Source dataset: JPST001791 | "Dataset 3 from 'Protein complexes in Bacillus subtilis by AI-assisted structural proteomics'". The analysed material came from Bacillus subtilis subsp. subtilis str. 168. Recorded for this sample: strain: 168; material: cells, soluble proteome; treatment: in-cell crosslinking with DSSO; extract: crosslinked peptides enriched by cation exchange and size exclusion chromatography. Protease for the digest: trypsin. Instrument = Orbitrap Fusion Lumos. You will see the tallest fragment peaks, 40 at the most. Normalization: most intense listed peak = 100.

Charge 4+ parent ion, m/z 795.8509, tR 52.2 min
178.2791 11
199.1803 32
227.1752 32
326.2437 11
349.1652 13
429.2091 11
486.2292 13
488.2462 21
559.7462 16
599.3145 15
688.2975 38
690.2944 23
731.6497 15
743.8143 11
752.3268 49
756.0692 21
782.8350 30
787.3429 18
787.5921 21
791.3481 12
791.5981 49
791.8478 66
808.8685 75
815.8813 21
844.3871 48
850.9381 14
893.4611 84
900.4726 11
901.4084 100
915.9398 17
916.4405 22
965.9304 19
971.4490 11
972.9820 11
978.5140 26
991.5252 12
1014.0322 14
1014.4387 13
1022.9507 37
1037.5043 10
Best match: ILVM[+15.9949]NEDGTM[+15.9949]NENALQYQGMDRFEC[+71.0371]R
How sure: 0.90
Other possibilities: none
Species: Bacillus subtilis; Neutral mass: 3179.374 Da
Annotated peaks: y14²⁺ (901.4084); y12²⁺ (808.8685); parent-NH3⁴⁺ M+1 (791.8478); y11²⁺ (752.3268); parent-NH3⁴⁺ (791.5981); y13²⁺ (844.3871); y10²⁺ (688.2975); y16²⁺ (1022.9507); b2 (227.1752); a2 (199.1803); y15²⁺ (965.9304); y16-NH3²⁺ (1014.4387); y2 (349.1652); parent-H2O⁴⁺ (791.3481); b9-H2O (971.4490); y11-NH3²⁺ (743.8143); b3 (326.2437)